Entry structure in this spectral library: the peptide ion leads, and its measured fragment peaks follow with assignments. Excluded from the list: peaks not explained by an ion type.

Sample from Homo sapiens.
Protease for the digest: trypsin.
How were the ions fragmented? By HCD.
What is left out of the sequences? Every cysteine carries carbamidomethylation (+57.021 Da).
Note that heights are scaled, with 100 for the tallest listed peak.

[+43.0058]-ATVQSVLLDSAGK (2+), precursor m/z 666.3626
101.071 : 25.51 (immonium Q) | 115.050 : 25.20 (b1) | 129.102 : 36.26 (y1-H2O) | 130.086 : 24.42 (y1-NH3)
147.112 : 31.08 (y1) | 198.087 : 100.00 (b2-H2O) | 204.134 : 25.80 (y2) | 216.097 : 74.47 (b2)
275.172 : 19.64 (y3) | 297.155 : 66.43 (b3-H2O) | 315.165 : 35.21 (b3) | 362.204 : 40.41 (y4)
477.229 : 43.32 (y5) | 590.315 : 43.27 (y6) | 703.397 : 28.09 (y7) | 889.502 : 46.58 (y9)
Confidence: very strong, 99%